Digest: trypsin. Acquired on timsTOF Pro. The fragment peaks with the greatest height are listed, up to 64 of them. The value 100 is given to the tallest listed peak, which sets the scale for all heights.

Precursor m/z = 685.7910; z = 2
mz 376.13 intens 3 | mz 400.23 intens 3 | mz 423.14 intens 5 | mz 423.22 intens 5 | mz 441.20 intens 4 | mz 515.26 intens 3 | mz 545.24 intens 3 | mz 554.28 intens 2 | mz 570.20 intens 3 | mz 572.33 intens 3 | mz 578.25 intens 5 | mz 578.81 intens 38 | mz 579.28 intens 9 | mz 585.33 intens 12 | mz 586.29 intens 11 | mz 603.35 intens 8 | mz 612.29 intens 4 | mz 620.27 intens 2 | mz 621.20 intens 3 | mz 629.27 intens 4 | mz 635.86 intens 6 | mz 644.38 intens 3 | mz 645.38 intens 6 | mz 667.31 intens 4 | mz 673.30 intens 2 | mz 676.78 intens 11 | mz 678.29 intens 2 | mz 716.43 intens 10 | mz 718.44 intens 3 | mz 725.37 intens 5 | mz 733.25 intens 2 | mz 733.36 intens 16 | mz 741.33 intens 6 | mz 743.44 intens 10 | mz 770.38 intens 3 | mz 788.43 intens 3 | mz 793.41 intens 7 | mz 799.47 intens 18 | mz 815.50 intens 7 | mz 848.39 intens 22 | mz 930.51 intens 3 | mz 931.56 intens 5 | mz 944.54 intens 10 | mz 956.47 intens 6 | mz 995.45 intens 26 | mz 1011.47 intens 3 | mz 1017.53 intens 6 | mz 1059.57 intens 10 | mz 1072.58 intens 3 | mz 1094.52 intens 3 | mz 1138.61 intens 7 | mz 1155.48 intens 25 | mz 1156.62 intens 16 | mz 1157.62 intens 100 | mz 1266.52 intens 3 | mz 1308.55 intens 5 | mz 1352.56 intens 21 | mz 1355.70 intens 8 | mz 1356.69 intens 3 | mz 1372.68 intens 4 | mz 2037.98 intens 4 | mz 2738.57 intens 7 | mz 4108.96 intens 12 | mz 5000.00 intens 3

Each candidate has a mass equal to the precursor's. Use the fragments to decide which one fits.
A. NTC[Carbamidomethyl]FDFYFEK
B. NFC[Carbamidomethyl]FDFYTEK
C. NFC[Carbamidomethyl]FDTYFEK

A
A count of matched b and y ions gives 8 for A, 0 for B and 2 for C.

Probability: 99%
Peak identities: 376.13 b3; 423.14 internal-C[Carbamidomethyl]FD; 423.22 y3; 570.20 internal-C[Carbamidomethyl]FDF; 578.25 y8²⁺; 586.29 y4; 621.20 b5-NH3; 676.78 precursor-H2O²⁺; 733.36 y5; 848.39 y6; 995.45 y7; 1155.48 y8
Likely also present: VLPDEVLNTLQK (2+, m/z 684.89): 554.28 b5; 603.35 y5; 716.43 y6; 815.50 y7; 944.54 y8; 1059.57 y9; 1156.62 y10